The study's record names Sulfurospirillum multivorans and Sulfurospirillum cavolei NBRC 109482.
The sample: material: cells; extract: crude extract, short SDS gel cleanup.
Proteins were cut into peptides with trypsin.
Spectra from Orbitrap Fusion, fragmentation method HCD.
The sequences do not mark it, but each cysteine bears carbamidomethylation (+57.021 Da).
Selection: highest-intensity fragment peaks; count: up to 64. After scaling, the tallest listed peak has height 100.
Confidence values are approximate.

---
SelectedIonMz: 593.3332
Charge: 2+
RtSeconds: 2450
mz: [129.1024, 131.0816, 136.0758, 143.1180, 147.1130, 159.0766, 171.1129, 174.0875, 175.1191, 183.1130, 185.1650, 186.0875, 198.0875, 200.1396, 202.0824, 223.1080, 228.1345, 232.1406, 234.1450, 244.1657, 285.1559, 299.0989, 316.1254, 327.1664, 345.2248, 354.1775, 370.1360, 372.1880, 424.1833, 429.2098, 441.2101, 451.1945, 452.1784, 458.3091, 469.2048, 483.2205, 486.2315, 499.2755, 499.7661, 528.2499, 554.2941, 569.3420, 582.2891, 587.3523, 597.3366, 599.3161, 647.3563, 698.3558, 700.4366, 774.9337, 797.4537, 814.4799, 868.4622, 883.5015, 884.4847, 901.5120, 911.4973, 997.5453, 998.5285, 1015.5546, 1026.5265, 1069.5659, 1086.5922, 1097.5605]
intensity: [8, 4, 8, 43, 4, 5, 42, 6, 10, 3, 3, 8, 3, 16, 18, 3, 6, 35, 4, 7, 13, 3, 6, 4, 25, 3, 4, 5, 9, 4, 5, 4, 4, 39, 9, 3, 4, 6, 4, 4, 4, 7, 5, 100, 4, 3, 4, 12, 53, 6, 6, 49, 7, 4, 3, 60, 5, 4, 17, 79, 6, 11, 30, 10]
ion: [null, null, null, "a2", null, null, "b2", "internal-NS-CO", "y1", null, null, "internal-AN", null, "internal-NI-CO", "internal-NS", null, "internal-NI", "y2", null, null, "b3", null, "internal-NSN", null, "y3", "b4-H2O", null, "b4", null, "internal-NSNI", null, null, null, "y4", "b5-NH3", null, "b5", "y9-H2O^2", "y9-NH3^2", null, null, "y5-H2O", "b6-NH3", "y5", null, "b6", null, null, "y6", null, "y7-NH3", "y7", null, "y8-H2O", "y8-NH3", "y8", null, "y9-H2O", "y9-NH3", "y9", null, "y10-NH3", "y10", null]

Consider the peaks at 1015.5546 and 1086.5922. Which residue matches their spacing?
Subtraction gives 71.0376, which matches the residue mass of alanine (A) (71.0371).

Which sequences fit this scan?
VANSNIELLGR [99%]

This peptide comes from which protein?
Aspartate carbamoyltransferase (pyrB, A0A2D3W3D2, Sulfurospirillum cavolei), residues 175 to 185 (other genes whose proteins hold it: 1).

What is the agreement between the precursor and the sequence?
The error is +0.4 ppm relative to the theoretical m/z of 593.3329.

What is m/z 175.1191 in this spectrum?
m/z 175.1191, ion y1, the last residue (R), charge 1+.